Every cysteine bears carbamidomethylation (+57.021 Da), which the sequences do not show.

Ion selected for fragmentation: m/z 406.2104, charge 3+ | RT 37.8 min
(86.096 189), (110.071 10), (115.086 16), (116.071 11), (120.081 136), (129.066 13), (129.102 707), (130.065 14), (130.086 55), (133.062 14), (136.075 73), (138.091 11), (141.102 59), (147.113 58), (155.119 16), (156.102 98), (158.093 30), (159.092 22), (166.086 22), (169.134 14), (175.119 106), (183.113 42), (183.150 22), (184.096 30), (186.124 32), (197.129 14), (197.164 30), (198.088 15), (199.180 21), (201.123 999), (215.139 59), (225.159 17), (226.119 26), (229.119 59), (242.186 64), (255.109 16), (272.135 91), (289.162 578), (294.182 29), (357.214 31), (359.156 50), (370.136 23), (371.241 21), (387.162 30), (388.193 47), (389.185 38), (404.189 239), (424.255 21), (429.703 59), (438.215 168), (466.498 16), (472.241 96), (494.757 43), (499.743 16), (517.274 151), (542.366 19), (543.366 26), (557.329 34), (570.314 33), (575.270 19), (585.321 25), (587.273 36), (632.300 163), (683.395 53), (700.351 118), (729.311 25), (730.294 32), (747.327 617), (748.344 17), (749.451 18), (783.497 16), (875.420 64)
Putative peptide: DILKDDIDNR
Estimated probability: 99%
Lower-ranked matches: none found
Calculated monoisotopic mass: 1215.6095 Da; Explained intensity: 66%; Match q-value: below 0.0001; Observed mass: 1215.609 Da; Order not shown by the fragments: D1-I2
Ions assigned: 175.119: y1, 289.162: y2, 404.189: y3, 517.274: y4, 632.300: y5, 747.327: y6, 875.420: y7, 438.215: y7 2+, 494.757: y8 2+, 229.119: b2, 585.321: b5, 700.351: b6, 158.093: y1-NH3, 272.135: y2-NH3, 387.162: y3-NH3, 729.311: y6-H2O, 730.294: y6-NH3, 429.703: y7-NH3 2+, 201.123: a2, 557.329: a5, 242.186: internal LK, 357.214: internal LKD, 359.156: internal KDD, 472.241: internal LKDD, 86.096: imm. L/I

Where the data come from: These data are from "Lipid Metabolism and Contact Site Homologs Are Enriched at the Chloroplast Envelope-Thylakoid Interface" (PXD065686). The biological source of the sample is Lathyrus oleraceus. Sample conditions: material: chloroplast membrane fraction; extract: sucrose gradient membrane fraction, in-gel tryptic digest. The proteins had been digested by trypsin. Measured on Orbitrap Eclipse.